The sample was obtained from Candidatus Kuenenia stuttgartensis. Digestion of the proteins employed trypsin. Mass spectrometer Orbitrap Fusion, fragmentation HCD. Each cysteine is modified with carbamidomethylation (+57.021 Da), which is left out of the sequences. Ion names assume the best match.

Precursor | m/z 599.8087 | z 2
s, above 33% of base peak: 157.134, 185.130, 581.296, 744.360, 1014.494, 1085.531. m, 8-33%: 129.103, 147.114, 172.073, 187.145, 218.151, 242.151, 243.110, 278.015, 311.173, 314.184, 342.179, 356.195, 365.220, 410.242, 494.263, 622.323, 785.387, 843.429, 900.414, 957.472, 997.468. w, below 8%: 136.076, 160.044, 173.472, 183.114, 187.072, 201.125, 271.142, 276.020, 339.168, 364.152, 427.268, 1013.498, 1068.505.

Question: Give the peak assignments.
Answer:
m/z 1014.494: y9
m/z 744.360: y6
m/z 1085.531: y10
m/z 157.134: a2
m/z 185.130: b2
m/z 581.296: y5
m/z 843.429: y7
m/z 365.220: y3
m/z 218.151: y2
m/z 957.472: y8
m/z 243.110: int AGN
m/z 342.179: int AGNV
m/z 147.114: y1
m/z 242.151: b3
m/z 356.195: b4
m/z 494.263: y4
m/z 172.073: int GN
m/z 129.103: y1-H2O
m/z 997.468: y9-NH3
m/z 339.168: b4-NH3
m/z 136.076: Imm-Y
m/z 1068.505: y10-NH3
m/z 201.125: y2-NH3
m/z 271.142: int GNV
m/z 364.152: int SEF

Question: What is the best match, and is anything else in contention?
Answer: IAGNVYSEFAK (prob. 99%)

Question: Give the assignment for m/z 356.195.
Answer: At m/z 356.195 the ion is b4, which denotes the first 4 residues (IAGN), charge 1+.

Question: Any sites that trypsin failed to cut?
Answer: No site was missed.

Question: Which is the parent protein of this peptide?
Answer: Putative outer membrane protein (OMP) (KSMBR1_1628, Q1PZX1, Kuenenia stuttgartiensis), residues 105 to 115; the same sequence is also encoded elsewhere (other genes: 1).